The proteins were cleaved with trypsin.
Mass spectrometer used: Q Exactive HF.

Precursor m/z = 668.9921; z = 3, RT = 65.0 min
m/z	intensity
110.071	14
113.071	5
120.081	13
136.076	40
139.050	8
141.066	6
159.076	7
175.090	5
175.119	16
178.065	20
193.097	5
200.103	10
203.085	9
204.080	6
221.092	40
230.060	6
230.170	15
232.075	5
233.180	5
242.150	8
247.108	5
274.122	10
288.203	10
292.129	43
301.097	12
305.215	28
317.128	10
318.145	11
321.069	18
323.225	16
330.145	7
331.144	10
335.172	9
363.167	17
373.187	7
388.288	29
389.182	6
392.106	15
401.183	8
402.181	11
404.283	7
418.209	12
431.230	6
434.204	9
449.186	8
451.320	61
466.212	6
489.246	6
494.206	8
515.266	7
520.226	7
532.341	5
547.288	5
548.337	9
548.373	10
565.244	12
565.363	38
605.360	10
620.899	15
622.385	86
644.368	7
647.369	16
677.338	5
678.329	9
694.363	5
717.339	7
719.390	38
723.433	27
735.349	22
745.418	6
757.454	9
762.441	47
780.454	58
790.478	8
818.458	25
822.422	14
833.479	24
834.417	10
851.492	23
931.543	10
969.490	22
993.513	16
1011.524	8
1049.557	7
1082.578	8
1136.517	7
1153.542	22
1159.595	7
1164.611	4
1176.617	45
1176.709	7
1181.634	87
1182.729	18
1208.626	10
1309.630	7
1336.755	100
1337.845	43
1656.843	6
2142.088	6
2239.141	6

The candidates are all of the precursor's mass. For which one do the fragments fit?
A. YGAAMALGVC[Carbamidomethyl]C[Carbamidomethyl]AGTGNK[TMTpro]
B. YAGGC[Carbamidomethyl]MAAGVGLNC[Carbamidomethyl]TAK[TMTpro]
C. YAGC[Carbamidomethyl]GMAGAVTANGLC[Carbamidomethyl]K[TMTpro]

Answer: A, YGAAMALGVC[Carbamidomethyl]C[Carbamidomethyl]AGTGNK[TMTpro]. Count of matched b and y ions: 15 for A, 3 for B and 2 for C.

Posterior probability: 99%
Ion assignments:
y3 622.39
y1 451.32
y5 780.45
y5-H2O 762.44
b3 292.13
b2 221.09
Imm-Y 136.08
y2 565.36
cleaved tag 305.22
y4 723.43
y6-H2O 833.48
y6 851.49
y8-H2O 1153.54
b8 735.35
internal-C[Carbamidomethyl]C[Carbamidomethyl] 321.07
b4 363.17
y7-H2O 993.51
internal-C[Carbamidomethyl]C[Carbamidomethyl]A 392.11
b6 565.24
internal-GAA 200.10
y3-NH3 605.36
internal-GVC[Carbamidomethyl] 317.13
b3-H2O 274.12
b9 834.42
internal-GAAM 331.14
b7 678.33
a4 335.17
internal-AM 203.09
y2-NH3 548.34
y7 1011.52
b5 494.21
internal-ALG 242.15
internal-GT 159.08
y10-H2O 1309.63
b8-H2O 717.34
a5 466.21
internal-C[Carbamidomethyl]A-CO 204.08
internal-GT-H2O 141.07
internal-C[Carbamidomethyl]A 232.08
a2 193.10
internal-AM-CO 175.09